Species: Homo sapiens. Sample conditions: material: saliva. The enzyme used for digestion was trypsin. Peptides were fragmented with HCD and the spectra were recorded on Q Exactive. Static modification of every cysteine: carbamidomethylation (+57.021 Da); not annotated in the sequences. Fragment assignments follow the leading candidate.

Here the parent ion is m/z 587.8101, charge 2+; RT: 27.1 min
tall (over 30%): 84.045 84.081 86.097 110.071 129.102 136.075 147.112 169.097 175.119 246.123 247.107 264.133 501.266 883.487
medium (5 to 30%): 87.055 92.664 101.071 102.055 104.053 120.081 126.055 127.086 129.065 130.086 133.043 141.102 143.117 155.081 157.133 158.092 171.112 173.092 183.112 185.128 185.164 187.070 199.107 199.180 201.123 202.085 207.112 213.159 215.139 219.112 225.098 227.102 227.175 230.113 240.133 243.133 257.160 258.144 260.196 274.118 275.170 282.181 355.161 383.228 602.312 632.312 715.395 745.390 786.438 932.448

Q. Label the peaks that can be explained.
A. 147.112 -> y1, 275.170 -> y2, 501.266 -> y4, 602.312 -> y5, 715.395 -> y6, 786.438 -> y7, 883.487 -> y8, 129.102 -> y1-H2O, 130.086 -> y1-NH3, 257.160 -> y2-H2O, 258.144 -> y2-NH3, 274.118 -> b2-H2O, 101.071 -> a1, 264.133 -> a2, 282.181 -> PAL internal, 355.161 -> PEQ internal, 383.228 -> PALT internal, 84.045 -> imm E-H2O, 84.081 -> imm K-NH3, 86.097 -> imm L/I, 102.055 -> imm E, 136.075 -> imm Y

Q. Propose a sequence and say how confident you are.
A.
#1 QYPALTPEQK: 0.99

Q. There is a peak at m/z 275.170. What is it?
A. The signal at m/z 275.170 is annotated y2: the last 2 residues (QK), charge 1+.

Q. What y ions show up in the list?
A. y1, y2, y4, y5, y6, y7 and y8.